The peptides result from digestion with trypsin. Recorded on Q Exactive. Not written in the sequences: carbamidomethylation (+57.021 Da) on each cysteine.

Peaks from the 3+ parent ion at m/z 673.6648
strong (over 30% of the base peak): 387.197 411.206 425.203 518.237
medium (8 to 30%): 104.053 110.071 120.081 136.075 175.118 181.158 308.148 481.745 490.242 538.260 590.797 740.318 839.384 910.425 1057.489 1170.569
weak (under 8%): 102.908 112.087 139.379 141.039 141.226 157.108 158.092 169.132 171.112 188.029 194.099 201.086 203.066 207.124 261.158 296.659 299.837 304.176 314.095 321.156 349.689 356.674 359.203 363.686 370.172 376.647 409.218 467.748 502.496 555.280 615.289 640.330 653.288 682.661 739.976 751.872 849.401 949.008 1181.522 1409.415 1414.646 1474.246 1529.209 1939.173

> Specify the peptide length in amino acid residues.
Number of residues: 17.

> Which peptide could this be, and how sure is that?
RTEMPPHLFAVSDEAYR
Match probability: 99%

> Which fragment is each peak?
{"immonium M": 104.053, "immonium H": 110.071, "immonium R-NH3": 112.087, "immonium F": 120.081, "immonium Y": 136.075, "y1-H2O": 157.108, "y1-NH3": 158.092, "AV internal": 171.112, "y1": 175.118, "b3^2": 194.099, "EA internal": 201.086, "SD internal": 203.066, "LF internal": 261.158, "b5^2": 308.148, "y2-NH3": 321.156, "b6^2": 356.674, "a3": 359.203, "b3-NH3": 370.172, "b3": 387.197, "y3": 409.218, "b7^2": 425.203, "b8^2": 481.745, "a4": 490.242, "b4": 518.237, "y4": 538.260, "b9^2": 555.280, "b10^2": 590.797, "b5": 615.289, "b11^2": 640.330, "y5": 653.288, "y6": 740.318, "y7": 839.384, "b7": 849.401, "y8": 910.425, "y9": 1057.489, "y10": 1170.569}

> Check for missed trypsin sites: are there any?
1 missed: after R1.

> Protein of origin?
Bm3307 (bma-unc-54.1, A0A0H5S2M8), residues 122 to 138; it is shared, with other genes numbering 3.

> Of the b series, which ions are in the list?
b3, b4, b5, b6, b7, b8, b9, b10 and b11.